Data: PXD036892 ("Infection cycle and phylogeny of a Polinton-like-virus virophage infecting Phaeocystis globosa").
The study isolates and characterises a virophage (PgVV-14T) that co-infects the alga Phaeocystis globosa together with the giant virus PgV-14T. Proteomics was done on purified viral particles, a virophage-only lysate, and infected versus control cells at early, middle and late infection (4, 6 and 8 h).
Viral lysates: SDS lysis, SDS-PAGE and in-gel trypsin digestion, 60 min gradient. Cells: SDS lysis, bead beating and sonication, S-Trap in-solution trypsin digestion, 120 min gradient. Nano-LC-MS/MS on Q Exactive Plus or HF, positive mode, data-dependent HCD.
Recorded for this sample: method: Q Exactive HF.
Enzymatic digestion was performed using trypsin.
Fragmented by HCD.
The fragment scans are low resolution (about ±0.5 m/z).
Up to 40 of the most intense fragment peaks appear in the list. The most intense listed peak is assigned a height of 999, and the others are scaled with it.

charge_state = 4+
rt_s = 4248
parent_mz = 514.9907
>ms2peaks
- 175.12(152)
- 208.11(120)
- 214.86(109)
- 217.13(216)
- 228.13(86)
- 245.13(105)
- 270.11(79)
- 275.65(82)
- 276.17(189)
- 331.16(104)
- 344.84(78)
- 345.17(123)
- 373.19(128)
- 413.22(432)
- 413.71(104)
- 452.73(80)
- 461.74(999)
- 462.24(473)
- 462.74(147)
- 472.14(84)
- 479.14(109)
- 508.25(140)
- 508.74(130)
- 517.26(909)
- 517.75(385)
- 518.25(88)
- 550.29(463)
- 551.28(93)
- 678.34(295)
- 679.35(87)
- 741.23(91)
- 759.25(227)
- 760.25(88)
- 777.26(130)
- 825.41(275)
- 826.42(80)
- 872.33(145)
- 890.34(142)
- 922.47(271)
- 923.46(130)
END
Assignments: -
Top hit: none found
Measured neutral mass: 2055.934 Da